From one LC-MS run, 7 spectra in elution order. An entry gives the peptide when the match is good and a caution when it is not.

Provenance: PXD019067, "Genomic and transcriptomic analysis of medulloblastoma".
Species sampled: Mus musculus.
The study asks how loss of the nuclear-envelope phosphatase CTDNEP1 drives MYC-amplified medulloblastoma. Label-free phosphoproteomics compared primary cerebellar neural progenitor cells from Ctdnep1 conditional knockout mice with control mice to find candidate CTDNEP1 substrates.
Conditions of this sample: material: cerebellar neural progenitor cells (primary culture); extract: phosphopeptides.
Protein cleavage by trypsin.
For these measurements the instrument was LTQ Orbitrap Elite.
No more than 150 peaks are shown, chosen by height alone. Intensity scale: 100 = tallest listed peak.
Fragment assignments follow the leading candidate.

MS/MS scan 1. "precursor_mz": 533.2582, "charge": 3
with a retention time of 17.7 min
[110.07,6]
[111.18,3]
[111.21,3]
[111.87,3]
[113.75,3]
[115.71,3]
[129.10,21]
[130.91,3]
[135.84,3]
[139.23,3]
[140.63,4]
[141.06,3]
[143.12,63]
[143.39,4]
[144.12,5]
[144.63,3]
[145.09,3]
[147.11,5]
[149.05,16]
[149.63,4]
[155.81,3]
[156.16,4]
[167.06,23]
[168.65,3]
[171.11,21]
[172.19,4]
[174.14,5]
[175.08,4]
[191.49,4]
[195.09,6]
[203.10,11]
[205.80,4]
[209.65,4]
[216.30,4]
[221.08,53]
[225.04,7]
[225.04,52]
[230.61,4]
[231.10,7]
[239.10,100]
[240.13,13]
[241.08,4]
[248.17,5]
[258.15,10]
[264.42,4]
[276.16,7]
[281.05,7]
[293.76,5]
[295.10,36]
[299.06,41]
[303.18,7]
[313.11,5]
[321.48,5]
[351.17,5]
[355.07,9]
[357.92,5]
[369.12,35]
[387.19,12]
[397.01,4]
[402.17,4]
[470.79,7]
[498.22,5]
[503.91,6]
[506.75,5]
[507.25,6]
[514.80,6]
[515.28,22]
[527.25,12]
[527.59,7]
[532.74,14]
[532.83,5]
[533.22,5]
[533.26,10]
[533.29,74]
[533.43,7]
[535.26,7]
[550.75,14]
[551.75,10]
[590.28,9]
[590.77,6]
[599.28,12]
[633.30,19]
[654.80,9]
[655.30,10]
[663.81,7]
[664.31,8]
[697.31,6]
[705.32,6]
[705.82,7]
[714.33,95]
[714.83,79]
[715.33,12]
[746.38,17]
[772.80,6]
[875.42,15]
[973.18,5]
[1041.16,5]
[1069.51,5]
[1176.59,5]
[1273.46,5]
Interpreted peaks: y1+ +K 147.11, y12++ 714.33, b2+ +LG 171.11, b3+ +S 258.15, b4+ +E 387.19, b5+ +K 515.28, y1-H2O+ 129.10, y12-H2O++ 705.32, y12-NH3++ 705.82, b3-H2O+ 240.13, a2+ 143.12, precursor-H2O+++ 527.25, precursor+++ 533.26, a2+ isotope 144.12, precursor-H2O+++ isotope 527.59, y12++ isotope 714.83, y12++ 2nd isotope 715.33
Top hit: LGSEKPS[+79.9663]SVSQDRK (confidence 35%); or LGSEKPSS[+79.9663]VSQDRK (confidence 35%); or LGSEKPSSVS[+79.9663]QDRK (confidence 20%)
These differ only in where the modification sits.
Protein: Ankyrin repeat domain-containing protein 17 (Ankrd17, Q99NH0)

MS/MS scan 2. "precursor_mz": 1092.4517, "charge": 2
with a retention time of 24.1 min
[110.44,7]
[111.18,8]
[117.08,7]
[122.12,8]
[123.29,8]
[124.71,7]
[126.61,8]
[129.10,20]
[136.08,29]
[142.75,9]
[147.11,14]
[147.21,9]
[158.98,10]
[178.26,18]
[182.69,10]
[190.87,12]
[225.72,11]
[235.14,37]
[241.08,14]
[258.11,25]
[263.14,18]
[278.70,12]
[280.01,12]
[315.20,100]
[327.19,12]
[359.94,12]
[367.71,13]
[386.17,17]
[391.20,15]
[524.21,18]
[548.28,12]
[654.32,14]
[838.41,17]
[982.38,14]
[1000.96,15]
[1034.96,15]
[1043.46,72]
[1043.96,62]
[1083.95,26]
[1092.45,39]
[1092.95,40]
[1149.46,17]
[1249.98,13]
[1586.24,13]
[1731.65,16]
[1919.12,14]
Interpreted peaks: y1+ +K 147.11, y3+ +PA 315.20, y6+ +HSD 654.32, y8+ +PS 838.41, y11+ +SGS[+79.9663] 1149.46, b2+ +YV 263.14, b3+ +Q 391.20, y1-H2O+ 129.10, a2+ 235.14, precursor-H3PO4++ 1043.46, precursor++ 1092.45, int QE 258.11, int QEQ 386.17, int PSHSD 524.21, immonium Y 136.08, precursor-H3PO4++ isotope 1043.96, precursor++ isotope 1092.95
Top hit: YVQEQDSGQSGS[+79.9663]PSHSDPAK (confidence 80%); or YVQEQDSGQS[+79.9663]GSPSHSDPAK (confidence 10%)
These differ only in where the modification sits.

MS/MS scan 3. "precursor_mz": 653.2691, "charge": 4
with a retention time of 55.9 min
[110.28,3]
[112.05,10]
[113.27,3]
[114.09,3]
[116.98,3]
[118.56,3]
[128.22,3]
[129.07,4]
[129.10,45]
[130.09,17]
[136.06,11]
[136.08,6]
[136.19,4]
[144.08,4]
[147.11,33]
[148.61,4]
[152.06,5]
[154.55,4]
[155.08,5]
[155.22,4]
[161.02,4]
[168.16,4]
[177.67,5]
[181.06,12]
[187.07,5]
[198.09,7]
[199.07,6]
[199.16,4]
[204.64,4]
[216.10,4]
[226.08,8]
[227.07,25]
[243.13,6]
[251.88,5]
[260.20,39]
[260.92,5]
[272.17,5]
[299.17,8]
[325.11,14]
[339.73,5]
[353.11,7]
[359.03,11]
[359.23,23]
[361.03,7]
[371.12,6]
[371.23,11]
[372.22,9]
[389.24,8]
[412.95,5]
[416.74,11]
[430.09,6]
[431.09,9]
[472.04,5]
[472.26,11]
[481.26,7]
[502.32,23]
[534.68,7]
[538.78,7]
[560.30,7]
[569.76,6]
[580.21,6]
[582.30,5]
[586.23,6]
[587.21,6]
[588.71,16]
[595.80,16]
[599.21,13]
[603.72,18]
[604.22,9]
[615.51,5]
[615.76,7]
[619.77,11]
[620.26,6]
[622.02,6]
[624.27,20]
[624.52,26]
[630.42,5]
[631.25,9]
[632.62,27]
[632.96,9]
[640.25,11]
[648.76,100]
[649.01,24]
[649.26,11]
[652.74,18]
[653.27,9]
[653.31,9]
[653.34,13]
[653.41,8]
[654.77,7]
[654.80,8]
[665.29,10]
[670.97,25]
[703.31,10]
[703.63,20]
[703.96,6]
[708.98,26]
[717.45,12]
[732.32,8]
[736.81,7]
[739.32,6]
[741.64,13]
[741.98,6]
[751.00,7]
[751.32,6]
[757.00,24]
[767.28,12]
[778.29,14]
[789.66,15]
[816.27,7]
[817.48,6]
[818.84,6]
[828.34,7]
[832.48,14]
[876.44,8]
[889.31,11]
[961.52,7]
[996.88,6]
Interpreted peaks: y1+ +K 147.11, y2+ +L 260.20, y3+ +E 389.24, y4+ +I 502.32, y5+ +K 630.42, y6+ +S 717.45, y6++ 359.23, y7+ +D 832.48, y7++ 416.74, y8+ +E 961.52, y8++ 481.26, y9++ +D 538.78, y10++ +N 595.80, y12++ +S[+79.9663]D 736.81, y16+++ 665.29, y17+++ +D 703.63, y18+++ +N 741.64, y20+++ +GS 789.66, y1-H2O+ 129.10, y1-NH3+ 130.09, y3-H2O+ 371.23, y8-H2O++ 472.26, b2-H2O+ 226.08, b2-NH3+ 227.07, b4-NH3+ 371.12, b6-H2O+ 599.21, b14-H2O++ 816.27, a2+ 216.10, precursor-H2O++++ 648.76, precursor-NH3++++ 649.01, precursor++++ 653.27, int IE 243.13, immonium Y 136.08, precursor-NH3++++ isotope 649.26, y17+++ isotope 703.96, y18+++ isotope 741.98
Top hit: QN[+0.9840]GSNDSDRYS[+79.9663]DNDEDSKIELK (confidence 90%)
Protein: Lamina-associated polypeptide 2, isoforms beta/delta/epsilon/gamma (Tmpo, Q61029)

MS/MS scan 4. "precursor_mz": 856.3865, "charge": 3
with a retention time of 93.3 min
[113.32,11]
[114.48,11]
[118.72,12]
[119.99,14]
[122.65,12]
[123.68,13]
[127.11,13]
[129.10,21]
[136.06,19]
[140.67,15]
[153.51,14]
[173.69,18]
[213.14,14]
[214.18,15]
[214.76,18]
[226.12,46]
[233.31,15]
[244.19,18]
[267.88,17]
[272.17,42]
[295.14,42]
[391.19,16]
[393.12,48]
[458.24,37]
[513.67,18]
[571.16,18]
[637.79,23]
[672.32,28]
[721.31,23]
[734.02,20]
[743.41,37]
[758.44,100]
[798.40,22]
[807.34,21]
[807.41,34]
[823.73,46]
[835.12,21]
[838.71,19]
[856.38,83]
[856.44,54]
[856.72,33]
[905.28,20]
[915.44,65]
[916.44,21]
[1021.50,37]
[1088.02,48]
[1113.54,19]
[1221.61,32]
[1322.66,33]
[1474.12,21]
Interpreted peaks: y2+ +PR 272.17, y6+ 743.41, y8+ +YD 1021.50, y10+ +SL 1221.61, y11+ +T 1322.66, y16++ 915.44, y19++ +PTF 1088.02, b2+ +PQ 226.12, b3+ +S[+79.9663] 393.12, b3-H3PO4+ 295.14, precursor-H3PO4+++ 823.73, precursor+++ 856.38, precursor+++ isotope 856.72
Top hit: PQS[+79.9663]PTFPESGHTSLYDEDKVPR (confidence 90%)
Protein: Acetyl-CoA carboxylase 1 (Acaca, Q5SWU9)
Cleavage: one end was not made by the enzyme

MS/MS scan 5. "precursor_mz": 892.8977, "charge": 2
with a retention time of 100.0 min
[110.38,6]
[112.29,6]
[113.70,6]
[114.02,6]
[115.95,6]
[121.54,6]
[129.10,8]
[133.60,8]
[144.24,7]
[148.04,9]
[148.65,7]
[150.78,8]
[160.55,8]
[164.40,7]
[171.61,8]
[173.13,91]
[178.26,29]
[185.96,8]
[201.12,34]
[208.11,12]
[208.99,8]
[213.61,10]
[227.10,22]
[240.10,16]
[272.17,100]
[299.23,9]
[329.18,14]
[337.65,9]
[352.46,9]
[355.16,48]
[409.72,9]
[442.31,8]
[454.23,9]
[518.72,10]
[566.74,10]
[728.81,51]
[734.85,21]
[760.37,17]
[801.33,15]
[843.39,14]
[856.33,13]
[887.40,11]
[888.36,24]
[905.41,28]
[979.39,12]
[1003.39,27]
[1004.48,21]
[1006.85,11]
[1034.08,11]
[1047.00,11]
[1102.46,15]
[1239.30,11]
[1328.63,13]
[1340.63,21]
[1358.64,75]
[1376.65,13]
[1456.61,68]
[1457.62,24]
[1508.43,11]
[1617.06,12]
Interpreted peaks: y2+ +PR 272.17, y6+ 801.33, y7+ +S 888.36, y8+ +D 1003.39, y9+ +V 1102.46, y12+ +PEQ 1456.61, y12++ 728.81, b2+ +SL 201.12, b3+ +Q 329.18, y8-H3PO4+ 905.41, y9-H3PO4+ 1004.48, y12-H3PO4+ 1358.64, a2+ 173.13, int PE 227.10, int QPE 355.16, int PEQV 454.23, y12+ isotope 1457.62
Top hit: SLQPEQVDSFQSS[+79.9663]PR (confidence 90%); or SLQPEQVDSFQS[+79.9663]SPR (confidence 5%)
These differ only in where the modification sits.
Protein: Proliferation marker protein Ki-67 (Mki67, E9PVX6)
Cleavage: one end was not made by the enzyme

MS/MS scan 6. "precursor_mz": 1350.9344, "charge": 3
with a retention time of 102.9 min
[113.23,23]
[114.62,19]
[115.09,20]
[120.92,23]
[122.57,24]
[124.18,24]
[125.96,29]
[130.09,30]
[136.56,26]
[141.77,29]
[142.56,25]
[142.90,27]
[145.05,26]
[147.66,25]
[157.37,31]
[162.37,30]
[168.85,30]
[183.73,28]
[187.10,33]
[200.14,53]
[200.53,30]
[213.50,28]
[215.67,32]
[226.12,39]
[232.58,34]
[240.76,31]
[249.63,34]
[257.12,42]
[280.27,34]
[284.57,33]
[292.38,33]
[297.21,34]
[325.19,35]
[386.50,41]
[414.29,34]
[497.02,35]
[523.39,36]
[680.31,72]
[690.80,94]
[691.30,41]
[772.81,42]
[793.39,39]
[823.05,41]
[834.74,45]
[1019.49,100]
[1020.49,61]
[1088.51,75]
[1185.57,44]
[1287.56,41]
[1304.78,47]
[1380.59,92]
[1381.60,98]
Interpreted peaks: b9+ 1019.49, b12+ +C[+57.0215]SD 1381.60, y1-NH3+ 130.09, b9+ isotope 1020.49
Top hit: LPPTFFC[+57.0215]GVC[+57.0215]SDTDEDNGNGEDFQSELRKVC[+57.0215]EAQK with an M+1 precursor (confidence 40%); or TM[+15.9949]PLSVC[+57.0215]PPMAETGSC[+57.0215]C[+57.0215]TTHIANHSYLPLSYWQQP (confidence 5%)
More than one sequence is compatible with the scan.

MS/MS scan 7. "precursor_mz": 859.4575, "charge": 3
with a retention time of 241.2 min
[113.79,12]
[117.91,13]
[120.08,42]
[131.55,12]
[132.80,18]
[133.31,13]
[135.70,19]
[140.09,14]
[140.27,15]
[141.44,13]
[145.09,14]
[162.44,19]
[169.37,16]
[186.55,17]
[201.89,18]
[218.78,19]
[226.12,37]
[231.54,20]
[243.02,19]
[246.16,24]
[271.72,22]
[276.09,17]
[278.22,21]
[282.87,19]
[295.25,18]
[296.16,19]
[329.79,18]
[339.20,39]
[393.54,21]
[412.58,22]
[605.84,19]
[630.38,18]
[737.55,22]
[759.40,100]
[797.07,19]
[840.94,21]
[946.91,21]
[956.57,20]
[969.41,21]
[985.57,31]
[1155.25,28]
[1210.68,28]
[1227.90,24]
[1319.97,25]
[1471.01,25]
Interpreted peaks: y2+ +AR 246.16, y7+ 759.40, y9+ +LL 985.57, y11+ +PQ 1210.68, y11++ 605.84
Top hit: PNYPPLS[+79.9663]PPLPLPQLLPSVTEAR (confidence 45%); or PNY[+79.9663]PPLSPPLPLPQLLPSVTEAR (confidence 5%)
These differ only in where the modification sits.